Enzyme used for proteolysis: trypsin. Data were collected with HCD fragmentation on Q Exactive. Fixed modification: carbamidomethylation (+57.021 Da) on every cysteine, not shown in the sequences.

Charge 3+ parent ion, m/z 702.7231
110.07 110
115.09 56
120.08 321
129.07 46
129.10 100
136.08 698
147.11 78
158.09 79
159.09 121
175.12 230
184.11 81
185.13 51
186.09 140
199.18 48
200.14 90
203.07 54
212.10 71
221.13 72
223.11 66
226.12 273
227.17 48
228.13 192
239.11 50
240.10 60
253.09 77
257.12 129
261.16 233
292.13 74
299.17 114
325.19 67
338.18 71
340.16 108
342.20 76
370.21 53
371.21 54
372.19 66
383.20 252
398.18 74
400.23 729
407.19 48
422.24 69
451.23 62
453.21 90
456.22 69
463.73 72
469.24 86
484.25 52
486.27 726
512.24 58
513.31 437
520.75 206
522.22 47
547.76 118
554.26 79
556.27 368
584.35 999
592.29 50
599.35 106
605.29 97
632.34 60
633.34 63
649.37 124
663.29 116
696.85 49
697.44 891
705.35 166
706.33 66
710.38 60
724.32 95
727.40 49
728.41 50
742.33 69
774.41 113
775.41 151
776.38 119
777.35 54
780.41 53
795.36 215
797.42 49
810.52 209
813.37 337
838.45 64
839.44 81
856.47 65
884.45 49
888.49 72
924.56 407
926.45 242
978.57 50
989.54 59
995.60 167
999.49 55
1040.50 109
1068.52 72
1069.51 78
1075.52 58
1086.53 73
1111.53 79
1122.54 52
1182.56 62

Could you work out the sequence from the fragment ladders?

The precursor ion (m/z 702.7231, charge 3+) has a neutral mass of 2105.147 Da.

y ladder, read from the C-terminal end, beginning with water plus a proton (19.018):
y1 175.12: +156.10 = R
y3 400.23: +225.11 = possibly P + Q
y4 513.31: +113.08 = L/I
y5 584.35: +71.04 = A
y6 697.44: +113.09 = L/I
y7 810.52: +113.08 = L/I
y8 924.56: +114.04 = N
y9 995.60: +71.04 = A
Last y -> MH+ (whole peptide): 1110.55 = a gap of unknown composition

Stepping through the b ions from the N-terminus, beginning from a proton (1.007):
b? 338.18: +337.17 = a gap of unknown composition
b? 453.21: +115.03 = D
b? 554.26: +101.05 = T
b? 742.33: +188.07 = possibly G + M, or S + T
b? 813.37: +71.04 = A
b? 926.45: +113.08 = L/I
b? 1040.50: +114.05 = N
b? 1111.53: +71.03 = A
b? 1182.56: +71.03 = A

The steps fix [gap 337.17]DT[gap 188.07]ALNAANLLAL[gap 225.11]R, where a mass stands for residues that they leave open. Leu and Ile weigh the same, so both are written L.

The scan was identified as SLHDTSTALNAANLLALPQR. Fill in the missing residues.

Gap 337.17 -> SLH (337.175)
Gap 188.07 -> ST (188.080)
Gap 225.11 -> PQ (225.111)
The whole peptide comes to 2105.123 Da, against 2105.147 measured.

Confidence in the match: 0.90
Identified fragments: 110.07 -> imm. H, 158.09 -> y1-NH3, 175.12 -> y1, 185.13 -> internal AL, 186.09 -> internal NA, 199.18 -> internal LL-CO, 200.14 -> internal LN-CO, 226.12 -> internal PQ, 227.17 -> internal LL, 228.13 -> internal LN, 253.09 -> internal HD, 257.12 -> internal NAA, 299.17 -> internal ALN, 338.18 -> b3, 370.21 -> internal ALNA, 383.20 -> y3-NH3, 398.18 -> b8-H2O++, 400.23 -> y3, 407.19 -> b8++, 453.21 -> b4, 463.73 -> b9++, 512.24 -> b10-NH3++, 513.31 -> y4, 520.75 -> b10++, 547.76 -> b11-NH3++, 554.26 -> b5, 556.27 -> b11++, 584.35 -> y5, 696.85 -> b14-NH3++, 697.44 -> y6, 705.35 -> b14++, 724.32 -> b7-H2O, 742.33 -> b7, 795.36 -> b8-H2O, 797.42 -> b16++, 810.52 -> y7, 813.37 -> b8, 924.56 -> y8, 926.45 -> b9, 978.57 -> y9-NH3, 995.60 -> y9, 1040.50 -> b10, 1111.53 -> b11, 1182.56 -> b12